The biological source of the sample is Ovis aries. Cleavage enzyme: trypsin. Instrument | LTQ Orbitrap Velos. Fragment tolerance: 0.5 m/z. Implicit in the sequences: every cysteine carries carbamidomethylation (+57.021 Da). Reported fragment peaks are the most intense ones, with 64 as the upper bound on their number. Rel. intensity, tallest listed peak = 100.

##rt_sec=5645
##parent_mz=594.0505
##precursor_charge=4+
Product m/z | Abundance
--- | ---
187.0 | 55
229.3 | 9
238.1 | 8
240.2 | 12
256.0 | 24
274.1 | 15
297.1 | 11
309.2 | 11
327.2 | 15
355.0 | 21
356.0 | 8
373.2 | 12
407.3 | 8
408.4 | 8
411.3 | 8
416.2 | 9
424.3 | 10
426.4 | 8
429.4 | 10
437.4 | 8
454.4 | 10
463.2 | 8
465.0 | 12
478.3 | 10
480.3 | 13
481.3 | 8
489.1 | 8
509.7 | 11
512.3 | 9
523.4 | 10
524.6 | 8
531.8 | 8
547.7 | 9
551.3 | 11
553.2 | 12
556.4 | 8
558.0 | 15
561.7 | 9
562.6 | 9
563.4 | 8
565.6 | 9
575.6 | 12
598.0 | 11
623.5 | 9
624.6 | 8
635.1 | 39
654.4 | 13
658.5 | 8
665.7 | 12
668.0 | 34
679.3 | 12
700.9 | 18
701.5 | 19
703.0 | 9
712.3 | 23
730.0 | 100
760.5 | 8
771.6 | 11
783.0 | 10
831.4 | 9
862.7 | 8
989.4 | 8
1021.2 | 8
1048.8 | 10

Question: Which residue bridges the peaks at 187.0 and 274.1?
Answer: Spacing 87.1 -> serine (S), residue mass 87.0.

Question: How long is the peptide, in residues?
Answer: 21 residues in total.

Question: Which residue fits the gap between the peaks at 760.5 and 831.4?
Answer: Between the peaks lies a gap of 70.9, matching alanine (A), for which the residue mass is 71.0.

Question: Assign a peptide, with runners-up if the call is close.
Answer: DASVVGFFKDLFSEAHSEFLK [secure, 99%]

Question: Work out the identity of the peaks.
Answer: 407.3 y3, 623.5 y5, 760.5 y6, 831.4 y7, 416.2 y7 2+, 598.0 y10 2+, 654.4 y11 2+, 635.1 y16 3+, 668.0 y17 3+, 730.0 y19 3+, 187.0 b2, 274.1 b3, 373.2 b4, 256.0 b3-H2O, 658.5 b7-H2O

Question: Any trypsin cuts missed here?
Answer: 1 skipped, after K9.

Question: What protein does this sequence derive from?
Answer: Protein disulfide isomerase family A member 3 (PDIA3, A0AC11CY82), residues 153 to 173; number of other genes with the same peptide: 1.

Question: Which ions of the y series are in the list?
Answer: y3, y5, y6, y7, y10, y11, y16, y17 and y19.